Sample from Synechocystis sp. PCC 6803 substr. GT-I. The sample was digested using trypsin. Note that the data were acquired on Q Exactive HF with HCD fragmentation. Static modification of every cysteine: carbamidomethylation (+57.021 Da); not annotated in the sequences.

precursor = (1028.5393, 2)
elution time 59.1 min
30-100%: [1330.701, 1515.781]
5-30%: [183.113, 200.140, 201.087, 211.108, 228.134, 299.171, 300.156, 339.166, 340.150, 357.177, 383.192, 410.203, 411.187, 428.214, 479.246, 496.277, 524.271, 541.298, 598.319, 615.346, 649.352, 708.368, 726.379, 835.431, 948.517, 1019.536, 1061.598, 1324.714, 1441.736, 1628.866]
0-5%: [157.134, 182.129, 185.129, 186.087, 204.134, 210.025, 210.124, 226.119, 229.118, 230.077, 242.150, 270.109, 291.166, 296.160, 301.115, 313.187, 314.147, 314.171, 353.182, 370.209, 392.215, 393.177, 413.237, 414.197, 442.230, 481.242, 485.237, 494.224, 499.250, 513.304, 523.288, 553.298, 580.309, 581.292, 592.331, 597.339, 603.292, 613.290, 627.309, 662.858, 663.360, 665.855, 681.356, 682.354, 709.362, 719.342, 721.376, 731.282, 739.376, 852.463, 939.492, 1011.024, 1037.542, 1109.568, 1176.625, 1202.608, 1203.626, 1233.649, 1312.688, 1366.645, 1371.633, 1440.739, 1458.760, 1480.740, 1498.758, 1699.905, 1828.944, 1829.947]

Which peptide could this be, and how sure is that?
#1 QVEALGQPGDILWGLSTSGK 0.99

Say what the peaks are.
157.134 = internal-AL-CO, 185.129 = internal-AL, 186.087 = internal-GQ, 200.140 = a(2), 201.087 = internal-EA, 204.134 = y(2), 210.124 = b(2)-H2O, 211.108 = b(2)-NH3, 226.119 = internal-QP, 228.134 = b(2), 229.118 = internal-VE, 242.150 = internal-ALG, 270.109 = internal-PGD, 291.166 = y(3), 296.160 = internal-EAL-H2O, 299.171 = internal-LGQ, 300.156 = internal-VEA, 314.171 = internal-EAL, 339.166 = b(3)-H2O, 340.150 = b(3)-NH3, 357.177 = b(3), 370.209 = internal-ALGQ, 383.192 = internal-PGDI, 392.215 = y(4), 410.203 = b(4)-H2O, 411.187 = b(4)-NH3, 413.237 = internal-VEAL, 428.214 = b(4), 479.246 = y(5), 496.277 = internal-PGDIL, 513.304 = a(5), 523.288 = b(5)-H2O, 524.271 = b(5)-NH3, 541.298 = b(5), 580.309 = b(6)-H2O, 581.292 = b(6)-NH3, 592.331 = y(6), 598.319 = b(6), 649.352 = y(7), 665.855 = y(13)²⁺, 682.354 = internal-PGDILW, 708.368 = b(7)-H2O, 721.376 = y(14)-NH3²⁺, 726.379 = b(7), 835.431 = y(8), 948.517 = y(9), 1019.536 = precursor-H2O²⁺, 1061.598 = y(10), 1176.625 = y(11), 1233.649 = y(12), 1312.688 = y(13)-H2O, 1330.701 = y(13), 1440.739 = y(14)-H2O, 1441.736 = y(14)-NH3, 1458.760 = y(14), 1498.758 = y(15)-NH3, 1515.781 = y(15), 1628.866 = y(16), 1699.905 = y(17), 1828.944 = y(18), 1829.947 = y(18) isotope